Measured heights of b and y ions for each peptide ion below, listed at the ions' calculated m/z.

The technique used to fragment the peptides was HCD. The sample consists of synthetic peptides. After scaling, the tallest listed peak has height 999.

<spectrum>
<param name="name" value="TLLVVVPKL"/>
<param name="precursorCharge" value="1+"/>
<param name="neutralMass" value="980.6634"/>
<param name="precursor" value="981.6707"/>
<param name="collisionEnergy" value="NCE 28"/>
<mz>850.576 767.539 722.481 654.455 625.428 555.386 526.360 456.318 427.292 357.250 328.223 260.197 215.139</mz>
<intensity>6 24 11 35 311 97 999 227 597 658 233 47 68</intensity>
<assignment>"b8" "y7" "b7" "y6" "b6" "y5" "b5" "y4" "b4" "y3" "b3" "y2" "b2"</assignment>
</spectrum>

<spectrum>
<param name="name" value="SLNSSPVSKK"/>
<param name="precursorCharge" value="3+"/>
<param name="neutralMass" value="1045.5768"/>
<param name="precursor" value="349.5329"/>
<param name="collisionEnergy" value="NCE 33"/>
<mz>846.468 732.425 645.393 558.361 461.308 402.198 366.716 362.240 323.200 315.166 279.684 275.208 201.123 147.113</mz>
<intensity>34 280 376 999 325 35 49 834 45 83 404 301 349 706</intensity>
<assignment>"y8" "y7" "y6" "y5" "y4" "b4" "y7++" "y3" "y6++" "b3" "y5++" "y2" "b2" "y1"</assignment>
</spectrum>

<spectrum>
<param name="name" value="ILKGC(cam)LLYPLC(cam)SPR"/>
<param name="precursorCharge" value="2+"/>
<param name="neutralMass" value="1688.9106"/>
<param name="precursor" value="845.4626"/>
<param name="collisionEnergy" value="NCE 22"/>
<mz>1335.655 1278.633 1118.603 1005.519 961.554 892.435 798.491 732.379 729.371 685.407 572.323 519.234 412.292 359.204 355.270 272.172 227.175</mz>
<intensity>134 46 119 229 454 548 409 326 999 238 218 70 85 97 120 72 72</intensity>
<assignment>"y11" "y10" "y9" "y8" "b8" "y7" "b7" "y12++" "y6" "b6" "b5" "y4" "b4" "y3" "b3" "y2" "b2"</assignment>
</spectrum>